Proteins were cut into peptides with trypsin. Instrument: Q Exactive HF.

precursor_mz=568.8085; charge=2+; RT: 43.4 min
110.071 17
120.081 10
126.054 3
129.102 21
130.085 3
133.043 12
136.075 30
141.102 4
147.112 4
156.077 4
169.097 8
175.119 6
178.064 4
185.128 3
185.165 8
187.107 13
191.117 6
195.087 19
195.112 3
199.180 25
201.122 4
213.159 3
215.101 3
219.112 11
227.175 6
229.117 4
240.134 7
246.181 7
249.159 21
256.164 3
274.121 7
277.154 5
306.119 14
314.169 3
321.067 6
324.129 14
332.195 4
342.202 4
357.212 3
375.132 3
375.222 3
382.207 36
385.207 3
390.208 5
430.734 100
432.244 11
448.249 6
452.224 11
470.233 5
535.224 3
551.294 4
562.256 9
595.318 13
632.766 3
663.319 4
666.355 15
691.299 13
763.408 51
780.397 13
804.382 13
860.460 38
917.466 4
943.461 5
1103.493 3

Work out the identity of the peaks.
y8^2 430.734 | y7 763.408 | y8 860.460 | y7^2 382.207 | Y immonium 136.075 | a2 249.159 | y6 666.355 | y5 595.318 | internal AF 219.112 | F immonium 120.081 | internal PA 169.097 | y4 448.249 | internal AF-CO 191.117 | y1 175.119 | b2 277.154 | internal PA-CO 141.102 | internal PP 195.112

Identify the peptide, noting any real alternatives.
LYPPAFATTR
Reliability: very strong

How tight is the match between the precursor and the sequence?
Computed m/z 568.8086, giving -0.1 ppm error.

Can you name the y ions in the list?
y1, y4, y5, y6, y7 and y8.

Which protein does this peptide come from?
Cytochrome P450 3A24-like (LOC116298736, A0A6P8I5D2, Actinia tenebrosa), residues 379 to 388.